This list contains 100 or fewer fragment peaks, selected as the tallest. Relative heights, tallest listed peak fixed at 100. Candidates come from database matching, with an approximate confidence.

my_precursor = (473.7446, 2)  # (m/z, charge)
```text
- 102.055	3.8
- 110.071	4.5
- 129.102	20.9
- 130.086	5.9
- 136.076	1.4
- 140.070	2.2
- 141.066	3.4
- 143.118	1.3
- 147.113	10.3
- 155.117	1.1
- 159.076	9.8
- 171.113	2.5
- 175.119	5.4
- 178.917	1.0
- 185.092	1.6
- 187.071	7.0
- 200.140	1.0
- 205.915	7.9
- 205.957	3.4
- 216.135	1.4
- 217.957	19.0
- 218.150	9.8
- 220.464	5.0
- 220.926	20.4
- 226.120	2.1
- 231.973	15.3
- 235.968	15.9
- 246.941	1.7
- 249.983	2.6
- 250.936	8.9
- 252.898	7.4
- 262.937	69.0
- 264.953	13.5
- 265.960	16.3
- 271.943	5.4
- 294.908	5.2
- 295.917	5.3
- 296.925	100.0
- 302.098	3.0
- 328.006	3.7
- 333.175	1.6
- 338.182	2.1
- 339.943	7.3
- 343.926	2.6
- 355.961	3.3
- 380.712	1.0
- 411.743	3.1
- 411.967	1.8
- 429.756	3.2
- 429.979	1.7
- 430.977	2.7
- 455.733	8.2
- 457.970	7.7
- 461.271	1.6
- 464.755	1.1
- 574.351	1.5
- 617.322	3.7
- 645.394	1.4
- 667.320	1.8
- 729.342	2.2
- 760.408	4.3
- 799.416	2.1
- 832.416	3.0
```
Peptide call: GEN(deam)ALKDAK
Reliability: 0.90
PTMs: deamidation on N3; Formula: C39H67N11O16; Calculated mass: 945.4767 Da; Explained intensity: 16%; From protein: Keratin, type II cytoskeletal 1 (KRT1, P04264); Residues: 433-441; Organism: Homo sapiens; Neutral mass: 945.475 Da; Residues whose order the peaks leave open: G1-E2
Labelled peaks: 129.102 is y1-H2O | 147.113 is y1 | 218.150 is y2 | 159.076 is a2 | 187.071 is b2 | 130.086 is y1-NH3 | 102.055 is immonium E | 302.098 is b3 | 729.342 is b7 | 333.175 is y3 | 461.271 is y4 | 574.351 is y5 | 645.394 is y6 | 200.140 is y2-H2O | 380.712 is y7++

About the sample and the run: Sampled organism(s): Homo sapiens. Sperm lysed in RIPA buffer, immunoprecipitated with anti-DNALI1 or IgG on protein A/G beads, separated by SDS-PAGE, silver stained, in-gel trypsin digested; nanoLC C18 95-min gradient, Orbitrap HCD DDA. The enzyme used for digestion was trypsin. What were the spectra measured on? Orbitrap Fusion. Peaks come from MaxQuant's processed lists, in which most multiply charged fragments are given as 1+.